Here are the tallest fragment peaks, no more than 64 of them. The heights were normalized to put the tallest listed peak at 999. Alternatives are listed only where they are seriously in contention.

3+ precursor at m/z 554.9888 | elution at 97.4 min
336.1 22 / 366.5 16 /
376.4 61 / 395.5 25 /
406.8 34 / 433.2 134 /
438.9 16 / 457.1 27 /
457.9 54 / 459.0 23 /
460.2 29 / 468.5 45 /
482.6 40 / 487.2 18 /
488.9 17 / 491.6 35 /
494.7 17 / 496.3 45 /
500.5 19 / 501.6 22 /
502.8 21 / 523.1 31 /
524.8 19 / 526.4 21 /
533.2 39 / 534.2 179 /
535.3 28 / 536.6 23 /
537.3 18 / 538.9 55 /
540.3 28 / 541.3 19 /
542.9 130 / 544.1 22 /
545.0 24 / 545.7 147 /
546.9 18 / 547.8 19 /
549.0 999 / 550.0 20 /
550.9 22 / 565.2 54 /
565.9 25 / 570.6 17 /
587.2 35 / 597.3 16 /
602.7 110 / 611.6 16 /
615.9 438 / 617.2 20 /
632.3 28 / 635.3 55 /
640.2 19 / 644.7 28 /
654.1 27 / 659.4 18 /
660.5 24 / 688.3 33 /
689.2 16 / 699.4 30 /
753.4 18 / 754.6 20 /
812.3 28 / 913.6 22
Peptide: (+229.16)-LQPMITSETGK(+229.16) (99%)
Formula: C67[13C]8H129N15[15N]2O22S | Precursor error: +1.1 ppm | Matched intensity: 23% | Bond coverage: 5 of 10 | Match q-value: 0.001 | Precursor neutral mass: 1661.945 Da | Residues whose order the peaks leave open: L1-M4, S7-E8, G10-K11
Explained peaks:
- b9++, 615.9
- y3+, 534.2
- y2+, 433.2
- b4+, 699.4
- b5+, 812.3
- y3+ isotope, 535.3
- b6+, 913.6

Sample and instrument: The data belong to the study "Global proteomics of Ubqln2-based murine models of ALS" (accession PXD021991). The study's record names Homo sapiens and Mus musculus. The sample: material: hippocampus; tmt channels: Ubqln2 knockout and wild type littermates mixed; method: TMT10-plex SPS-MS3, Orbitrap Fusion; fraction: 12. enzyme=trypsin. Ion dissociation was performed by CID. Fragment m/z values are accurate only to about 0.5.